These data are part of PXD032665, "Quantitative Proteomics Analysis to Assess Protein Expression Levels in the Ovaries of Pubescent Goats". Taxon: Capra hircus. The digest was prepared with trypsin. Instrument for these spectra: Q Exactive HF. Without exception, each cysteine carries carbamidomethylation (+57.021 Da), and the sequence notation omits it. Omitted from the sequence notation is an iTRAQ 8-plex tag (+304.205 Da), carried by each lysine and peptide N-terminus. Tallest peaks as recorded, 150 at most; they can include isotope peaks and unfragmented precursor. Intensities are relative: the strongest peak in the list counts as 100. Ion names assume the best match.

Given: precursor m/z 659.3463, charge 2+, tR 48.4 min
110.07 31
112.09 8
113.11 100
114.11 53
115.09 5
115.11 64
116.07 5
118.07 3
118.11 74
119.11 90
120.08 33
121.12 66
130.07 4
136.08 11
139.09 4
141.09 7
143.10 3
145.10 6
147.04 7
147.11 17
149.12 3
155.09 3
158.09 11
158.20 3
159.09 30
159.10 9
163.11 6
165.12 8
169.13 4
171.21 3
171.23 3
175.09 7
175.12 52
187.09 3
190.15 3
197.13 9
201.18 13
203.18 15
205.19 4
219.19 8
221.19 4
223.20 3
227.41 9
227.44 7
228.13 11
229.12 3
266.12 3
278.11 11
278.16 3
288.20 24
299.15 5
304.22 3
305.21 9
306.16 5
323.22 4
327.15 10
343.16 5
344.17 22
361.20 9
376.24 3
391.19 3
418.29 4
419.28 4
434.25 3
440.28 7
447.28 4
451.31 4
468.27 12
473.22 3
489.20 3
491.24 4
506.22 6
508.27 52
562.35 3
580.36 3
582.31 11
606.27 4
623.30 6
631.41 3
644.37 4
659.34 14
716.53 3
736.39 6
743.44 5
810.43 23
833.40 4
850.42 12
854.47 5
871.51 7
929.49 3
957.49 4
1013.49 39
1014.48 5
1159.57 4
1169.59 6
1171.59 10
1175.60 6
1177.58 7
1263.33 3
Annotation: 175.12 y1 +R, 361.20 y2 +W, 508.27 y3 +F, 623.30 y4 +D, 736.39 y5 +L, 850.42 y6 +N, 468.27 b1 +Y, 582.31 b2 +N, 810.43 b4 +LD, 957.49 b5 +F, 158.09 y1-17, 344.17 y2-17, 491.24 y3-17, 606.27 y4-17, 833.40 y6-17, 440.28 a1, 343.16 int NLD, 112.09 immonium R-17, 136.08 immonium Y, 159.09 immonium W, 305.21 intact tag, 113.11 reporter, 114.11 reporter, 115.11 reporter, 118.11 reporter, 119.11 reporter, 121.12 reporter
Possible sequences:
1. YNLDFWR | 99%
Mods: only the fixed ones
Chemical formula: C56[13C]7H88N15[15N]O15
Theoretical neutral mass: 1316.6820 Da
Precursor mass error: -3.0 ppm
Cleavages seen: 6 of 6
Residues whose order the peaks leave open: none